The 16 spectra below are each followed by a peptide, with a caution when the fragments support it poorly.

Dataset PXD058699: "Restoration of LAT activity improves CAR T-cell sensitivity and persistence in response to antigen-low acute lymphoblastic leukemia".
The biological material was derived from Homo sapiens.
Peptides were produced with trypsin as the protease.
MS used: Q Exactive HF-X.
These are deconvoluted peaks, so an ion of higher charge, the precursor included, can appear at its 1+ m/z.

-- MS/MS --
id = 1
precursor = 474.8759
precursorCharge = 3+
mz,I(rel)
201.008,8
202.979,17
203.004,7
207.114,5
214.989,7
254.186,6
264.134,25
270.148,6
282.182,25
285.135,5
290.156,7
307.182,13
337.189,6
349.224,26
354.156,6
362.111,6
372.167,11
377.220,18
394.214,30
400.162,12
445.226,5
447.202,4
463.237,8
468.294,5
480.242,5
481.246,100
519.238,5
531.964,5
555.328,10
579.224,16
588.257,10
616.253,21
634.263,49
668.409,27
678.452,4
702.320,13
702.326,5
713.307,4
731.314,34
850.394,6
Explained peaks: y5 579.22, b3 +SFH 372.17, b4 +F 519.24, b5 +D 634.26, b6 +P 731.31, y3-98 307.18, y4-98 394.21, y5-98 481.25, b3-18 354.16, b5-18 616.25, b6-18 713.31, a2 207.11, internal FH 285.14, internal HFD 400.16
Best candidate: SFHFDPLSSGS[Phospho]R[Label:13C(6)] - more likely than not; alternatively SFHFDPLSS[Phospho]GSR[Label:13C(6)] - less likely

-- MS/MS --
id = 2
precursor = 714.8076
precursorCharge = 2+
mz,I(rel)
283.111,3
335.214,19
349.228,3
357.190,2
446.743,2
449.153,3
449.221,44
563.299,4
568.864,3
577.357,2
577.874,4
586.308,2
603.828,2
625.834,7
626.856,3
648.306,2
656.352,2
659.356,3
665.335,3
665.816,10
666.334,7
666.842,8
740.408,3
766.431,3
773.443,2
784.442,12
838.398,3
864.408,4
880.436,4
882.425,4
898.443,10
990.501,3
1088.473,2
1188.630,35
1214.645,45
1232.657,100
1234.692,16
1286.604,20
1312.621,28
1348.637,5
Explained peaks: y3 +PGR[Label:13C(6)] 335.21, b4 449.22, b6 +PL 659.36, y8-98 882.43, precursor-98^2+ 665.82
Best candidate: R[Label:13C(6)]GNDPLTS[Phospho]S[Phospho]PGR[Label:13C(6)] - about even; alternatively R[Label:13C(6)]GNDPLT[Phospho]SS[Phospho]PGR[Label:13C(6)] - less likely; alternatively R[Label:13C(6)]GNDPLT[Phospho]S[Phospho]SPGR[Label:13C(6)] - less likely

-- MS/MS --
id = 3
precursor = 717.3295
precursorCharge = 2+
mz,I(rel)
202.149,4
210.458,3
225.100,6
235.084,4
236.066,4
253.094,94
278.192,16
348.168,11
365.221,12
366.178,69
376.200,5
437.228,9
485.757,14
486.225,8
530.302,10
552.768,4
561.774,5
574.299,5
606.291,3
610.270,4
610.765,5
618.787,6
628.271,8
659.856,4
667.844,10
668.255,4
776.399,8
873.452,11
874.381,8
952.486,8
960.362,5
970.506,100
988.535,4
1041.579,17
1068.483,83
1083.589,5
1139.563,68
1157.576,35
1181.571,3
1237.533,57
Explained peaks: y3 +PSR[Label:13C(6)] 365.22, y8 874.38, y9^2+ +P 486.23, y10 +P 1068.48, y11 +L 1181.57, b2 +DH 253.09, b3 +L 366.18, y8-98 776.40, y9-98 873.45, y9-98^2+ 437.23, y10-98 970.51, y10-98^2+ 485.76, y11-98 1083.59, b2-18 235.08, b3-18 348.17, a2 225.10
Best candidate: DHLPPPSSAS[Phospho]PSR[Label:13C(6)] - about even; alternatively DHLPPPSS[Phospho]ASPSR[Label:13C(6)] - less likely; alternatively DHLPPPS[Phospho]SASPSR[Label:13C(6)] - less likely

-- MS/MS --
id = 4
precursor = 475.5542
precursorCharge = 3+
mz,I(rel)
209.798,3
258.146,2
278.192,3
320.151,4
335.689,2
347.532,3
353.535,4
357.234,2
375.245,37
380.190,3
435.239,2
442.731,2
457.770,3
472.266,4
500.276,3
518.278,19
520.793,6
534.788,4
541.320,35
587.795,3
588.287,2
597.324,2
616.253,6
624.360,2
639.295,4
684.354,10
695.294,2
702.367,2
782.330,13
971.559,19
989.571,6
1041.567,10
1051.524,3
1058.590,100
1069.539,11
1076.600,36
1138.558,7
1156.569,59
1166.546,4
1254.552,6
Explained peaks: y2 +PR[Label:13C(6)] 278.19, y3 +P 375.25, y5 +PS[Phospho] 639.30, y5^2+ 320.15, y10 1254.55, b3 +GLS 258.15, y3-18 357.23, y5-98 541.32, y7-98^2+ 442.73, y9-98 1069.54, y10-98 1156.57, internal SGQR[Label:13C(6)] 435.24
Best candidate: GLSGQR[Label:13C(6)]T[Phospho]PS[Phospho]PPR[Label:13C(6)] - more likely than not; alternatively GLS[Phospho]GQR[Label:13C(6)]TPS[Phospho]PPR[Label:13C(6)] - less likely

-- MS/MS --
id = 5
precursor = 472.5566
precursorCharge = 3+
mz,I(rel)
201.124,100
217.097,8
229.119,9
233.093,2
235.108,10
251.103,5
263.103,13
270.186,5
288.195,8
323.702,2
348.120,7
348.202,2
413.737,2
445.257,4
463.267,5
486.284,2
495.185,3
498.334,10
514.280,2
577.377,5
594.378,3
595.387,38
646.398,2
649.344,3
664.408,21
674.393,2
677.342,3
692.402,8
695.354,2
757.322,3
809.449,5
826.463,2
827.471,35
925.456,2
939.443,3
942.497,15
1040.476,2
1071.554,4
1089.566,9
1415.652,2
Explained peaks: y2 +HK[Label:2H(4)] 288.20, y4 +PL 498.33, y5 +P 595.39, y7 +YS[Phospho] 925.46, y8 +D 1040.48, b2 +DL 229.12, y2-18 270.19, y6-98 664.41, y7-98 827.47, y8-98 942.50, y9-98 1089.57, a2 201.12, precursor 1415.65, internal FD-28 235.11, internal FD 263.10, internal PLH 348.20, internal PPLH 445.26
Best candidate: DLFDYS[Phospho]PPLHK[Label:2H(4)] - almost certain

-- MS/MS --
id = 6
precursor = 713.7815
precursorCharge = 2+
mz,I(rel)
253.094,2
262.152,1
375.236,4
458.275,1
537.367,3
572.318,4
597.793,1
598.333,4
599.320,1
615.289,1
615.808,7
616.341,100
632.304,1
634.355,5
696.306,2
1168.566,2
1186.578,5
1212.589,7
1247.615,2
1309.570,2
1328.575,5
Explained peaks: y4 537.37, b2 +HD 253.09
Best candidate: HDS[Phospho]SDTS[Phospho]PPR[Label:13C(6)]R[Label:13C(6)] - less likely; alternatively HDSS[Phospho]DTS[Phospho]PPR[Label:13C(6)]R[Label:13C(6)] - less likely; alternatively HDSSDT[Phospho]S[Phospho]PPR[Label:13C(6)]R[Label:13C(6)] - less likely

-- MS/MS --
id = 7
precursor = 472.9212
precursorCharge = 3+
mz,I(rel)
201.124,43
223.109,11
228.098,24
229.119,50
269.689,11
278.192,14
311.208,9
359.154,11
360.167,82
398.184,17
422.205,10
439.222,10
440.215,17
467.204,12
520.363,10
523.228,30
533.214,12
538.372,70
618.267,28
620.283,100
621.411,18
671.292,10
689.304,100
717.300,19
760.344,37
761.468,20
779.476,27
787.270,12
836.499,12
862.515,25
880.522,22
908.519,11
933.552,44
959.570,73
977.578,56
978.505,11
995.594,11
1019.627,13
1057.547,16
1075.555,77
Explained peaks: y4 538.37, y4^2+ 269.69, y8 978.51, y9 +P 1075.56, b2 +LD 229.12, y4-18 520.36, y5-98 621.41, y5-98^2+ 311.21, y7-98 779.48, y8-98 880.52, y9-98 977.58, y9-18 1057.55, a2 201.12
Best candidate: LDIPTGTT[Phospho]PQR[Label:13C(6)]K[Label:2H(4)] - highly likely

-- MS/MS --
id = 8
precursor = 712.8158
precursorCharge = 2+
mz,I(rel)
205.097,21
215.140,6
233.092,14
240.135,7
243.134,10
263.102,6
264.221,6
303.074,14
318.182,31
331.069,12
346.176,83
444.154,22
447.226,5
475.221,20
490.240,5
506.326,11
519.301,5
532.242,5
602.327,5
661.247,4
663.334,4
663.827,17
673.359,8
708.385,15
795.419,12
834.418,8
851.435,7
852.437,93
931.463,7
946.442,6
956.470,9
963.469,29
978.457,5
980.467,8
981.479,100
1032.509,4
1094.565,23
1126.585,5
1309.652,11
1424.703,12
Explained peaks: y2 +LK[Label:2H(4)] 264.22, y4 +NQ 506.33, y6 +SD 708.39, y7 +S 795.42, y8 +G 852.44, y9 +E 981.48, y10 +L 1094.57, b2 +S[Phospho]Y 331.07, b3 +L 444.15, y8-18 834.42, y9-18 963.47, b2-98 233.09, b3-98 346.18, b4-98 475.22, b5-98 532.24, a2 303.07, precursor-98^2+ 663.83, internal LE-28 215.14, internal LE 243.13
Best candidate: S[Phospho]YLEGSSDNQLK[Label:2H(4)] - almost certain

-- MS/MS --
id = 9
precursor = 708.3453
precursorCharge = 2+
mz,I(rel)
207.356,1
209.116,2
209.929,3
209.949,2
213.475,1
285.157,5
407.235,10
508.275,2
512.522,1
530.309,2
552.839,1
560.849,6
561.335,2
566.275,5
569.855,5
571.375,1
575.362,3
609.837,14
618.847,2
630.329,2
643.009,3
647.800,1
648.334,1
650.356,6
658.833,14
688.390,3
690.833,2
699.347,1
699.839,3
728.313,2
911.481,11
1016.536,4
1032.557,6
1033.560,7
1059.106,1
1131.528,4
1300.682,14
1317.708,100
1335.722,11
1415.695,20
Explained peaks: y3 +PER[Label:13C(6)] 407.24, y6 +PGS[Phospho] 728.31, y10 1131.53, y10^2+ 566.28, b3 +NGL 285.16, b7 688.39, y6-98 630.33, y10-98 1033.56, b10-98 911.48, precursor-18^2+ 699.35, precursor-17^2+ 699.84, precursor 1415.70
Best candidate: NGLPGSR[Label:13C(6)]PGS[Phospho]PER[Label:13C(6)] - highly likely

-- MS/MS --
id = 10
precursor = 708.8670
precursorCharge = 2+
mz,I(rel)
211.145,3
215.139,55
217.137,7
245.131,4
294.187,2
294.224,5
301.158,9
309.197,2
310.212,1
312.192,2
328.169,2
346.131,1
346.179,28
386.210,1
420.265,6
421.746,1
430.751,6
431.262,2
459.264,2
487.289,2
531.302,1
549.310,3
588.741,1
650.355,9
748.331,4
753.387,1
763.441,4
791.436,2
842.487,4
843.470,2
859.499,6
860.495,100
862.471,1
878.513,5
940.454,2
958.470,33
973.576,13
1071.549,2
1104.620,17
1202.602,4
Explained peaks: y2 +LR[Label:13C(6)] 294.22, y6 748.33, y8 +PL 958.47, y9 +L 1071.55, y10 +M 1202.60, b2 +TL 215.14, b3 +M 346.18, b4 +L 459.26, y4-98 420.27, y5-98 549.31, y6-98 650.36, y7-98 763.44, y8-98 860.50, y8-18 940.45, y8-98^2+ 430.75, y9-98 973.58, y9-98^2+ 487.29, y10-98 1104.62, b3-18 328.17, a4 431.26, internal LP 211.15, internal LM-28 217.14, internal LM 245.13, internal PLT-18 294.19, internal PLT 312.19
Best candidate: TLMLPLTEGS[Phospho]LR[Label:13C(6)] - highly likely; alternatively TLMLPLT[Phospho]EGSLR[Label:13C(6)] - less likely

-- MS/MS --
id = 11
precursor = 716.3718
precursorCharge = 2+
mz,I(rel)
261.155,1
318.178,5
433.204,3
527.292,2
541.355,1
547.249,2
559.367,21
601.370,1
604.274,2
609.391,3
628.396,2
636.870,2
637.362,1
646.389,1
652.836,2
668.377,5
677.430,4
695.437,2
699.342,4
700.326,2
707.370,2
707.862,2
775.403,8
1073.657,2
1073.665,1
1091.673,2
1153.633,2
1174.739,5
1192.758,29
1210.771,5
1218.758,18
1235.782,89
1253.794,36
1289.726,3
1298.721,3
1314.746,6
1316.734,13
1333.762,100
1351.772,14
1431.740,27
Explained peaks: y5 559.37, y6-98 628.40, b6-98 775.40, b10-98 1153.63, precursor-18^2+ 707.37, precursor-17^2+ 707.86, precursor 1431.74
Best candidate: R[Label:13C(6)]S[Phospho]LTR[Label:13C(6)]S[Phospho]PPAIR[Label:13C(6)] - about even; alternatively R[Label:13C(6)]SLT[Phospho]R[Label:13C(6)]S[Phospho]PPAIR[Label:13C(6)] - less likely; alternatively R[Label:13C(6)]S[Phospho]LT[Phospho]R[Label:13C(6)]SPPAIR[Label:13C(6)] - less likely

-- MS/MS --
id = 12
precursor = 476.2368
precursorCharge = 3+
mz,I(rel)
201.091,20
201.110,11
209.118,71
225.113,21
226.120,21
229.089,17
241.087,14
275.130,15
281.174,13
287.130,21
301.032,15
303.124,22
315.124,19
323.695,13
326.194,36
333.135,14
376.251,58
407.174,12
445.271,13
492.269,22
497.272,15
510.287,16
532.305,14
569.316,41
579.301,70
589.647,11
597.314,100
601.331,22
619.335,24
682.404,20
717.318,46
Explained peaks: y3 +PQK[Label:2H(4)] 376.25, y6 +SSS[Phospho] 717.32, b2 +R[Label:13C(6)]Y 326.19, b5 +PSS 597.31, y4-98 445.27, y5-98 532.31, y6-98 619.34, b4-18 492.27, b5-18 579.30, a5 569.32, internal PQ 226.12
Best candidate: R[Label:13C(6)]YPSSISSS[Phospho]PQK[Label:2H(4)] - more likely than not; alternatively R[Label:13C(6)]YPSSISS[Phospho]SPQK[Label:2H(4)] - less likely

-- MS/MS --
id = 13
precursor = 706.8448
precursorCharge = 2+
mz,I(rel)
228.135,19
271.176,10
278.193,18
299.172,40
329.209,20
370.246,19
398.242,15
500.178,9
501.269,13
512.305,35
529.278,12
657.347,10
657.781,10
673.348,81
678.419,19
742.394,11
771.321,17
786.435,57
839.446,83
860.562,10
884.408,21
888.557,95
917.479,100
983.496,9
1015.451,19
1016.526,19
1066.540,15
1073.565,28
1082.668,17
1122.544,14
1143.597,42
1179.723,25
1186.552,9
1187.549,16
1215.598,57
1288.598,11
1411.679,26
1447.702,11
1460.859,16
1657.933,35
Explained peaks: y6 771.32, y7 +I 884.41, y8 +M 1015.45, b4 299.17, b5 +V 398.24, b6 +M 529.28, y4-98 501.27, y6-98 673.35, y7-98 786.44, y8-98 917.48, y9-98 1016.53, y10-98 1073.57, a4 271.18, a5 370.25, internal VAG 228.14
Best candidate: AVAGVMITAS[Phospho]HNR[Label:13C(6)] - highly likely; alternatively AVAGVMIT[Phospho]ASHNR[Label:13C(6)] - less likely

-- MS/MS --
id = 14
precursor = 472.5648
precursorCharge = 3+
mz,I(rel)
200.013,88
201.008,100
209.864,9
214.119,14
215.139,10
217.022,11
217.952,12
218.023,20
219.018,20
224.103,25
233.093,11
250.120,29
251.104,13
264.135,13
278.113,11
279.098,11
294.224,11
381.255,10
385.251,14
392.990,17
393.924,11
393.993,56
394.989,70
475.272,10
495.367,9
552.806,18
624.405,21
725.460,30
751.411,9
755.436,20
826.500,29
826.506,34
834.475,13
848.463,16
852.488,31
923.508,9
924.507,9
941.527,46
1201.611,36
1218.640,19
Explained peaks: y2 +LR[Label:13C(6)] 294.22, y7 924.51, b2 +VN 214.12, y4-98 495.37, y5-98 624.41, y6-98 725.46, y7-98 826.50, y8-98 941.53, y9-98^2+ 552.81, y10-98 1218.64
Best candidate: VNYDTTES[Phospho]K[Label:2H(4)]LR[Label:13C(6)] - highly likely

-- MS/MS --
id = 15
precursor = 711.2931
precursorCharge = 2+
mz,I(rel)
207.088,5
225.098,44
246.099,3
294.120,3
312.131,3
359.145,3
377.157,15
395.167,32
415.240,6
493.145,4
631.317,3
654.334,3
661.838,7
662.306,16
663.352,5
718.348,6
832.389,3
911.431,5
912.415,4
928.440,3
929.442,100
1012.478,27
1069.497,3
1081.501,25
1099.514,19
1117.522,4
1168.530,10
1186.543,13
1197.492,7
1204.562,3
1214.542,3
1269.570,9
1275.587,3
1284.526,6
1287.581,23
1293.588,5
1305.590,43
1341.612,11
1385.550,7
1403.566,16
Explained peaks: y3 +FSR[Label:13C(6)] 415.24, y5 +SE 631.32, y6 +S 718.35, y7 +N 832.39, y8 +P 929.44, y10 +ST[Phospho] 1197.49, y11 +S 1284.53, b2 +HS 225.10, b3 +S 312.13, b4 +T[Phospho] 493.15, y8-18 911.43, y8-17 912.42, y9-98 1012.48, y10-98 1099.51, y11-98 1186.54, b2-18 207.09, b3-18 294.12, b4-98 395.17, precursor-98^2+ 662.31
Best candidate: HSST[Phospho]PNSSEFSR[Label:13C(6)] - almost certain

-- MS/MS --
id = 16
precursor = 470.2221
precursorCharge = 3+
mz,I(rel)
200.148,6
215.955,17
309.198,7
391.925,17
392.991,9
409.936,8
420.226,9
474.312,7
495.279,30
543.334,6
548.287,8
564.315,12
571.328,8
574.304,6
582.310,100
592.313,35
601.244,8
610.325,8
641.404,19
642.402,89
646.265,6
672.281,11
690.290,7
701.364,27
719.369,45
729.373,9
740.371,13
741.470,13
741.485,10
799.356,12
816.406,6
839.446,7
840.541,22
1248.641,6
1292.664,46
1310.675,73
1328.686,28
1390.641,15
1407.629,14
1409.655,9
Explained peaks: y2 +QR[Label:13C(6)] 309.20, y3 +W 495.28, y4 +S 582.31, y5 +H 719.37, b6 690.29, y5-18 701.36, b4-98 420.23, b5-18 601.24, b6-98 592.31, b6-18 672.28, b7-98 729.37, b8-98 816.41
Best candidate: SR[Label:13C(6)]S[Phospho]TTAHSWQR[Label:13C(6)] - less likely; alternatively S[Phospho]R[Label:13C(6)]STTAHSWQR[Label:13C(6)] - less likely; alternatively SR[Label:13C(6)]ST[Phospho]TAHSWQR[Label:13C(6)] - less likely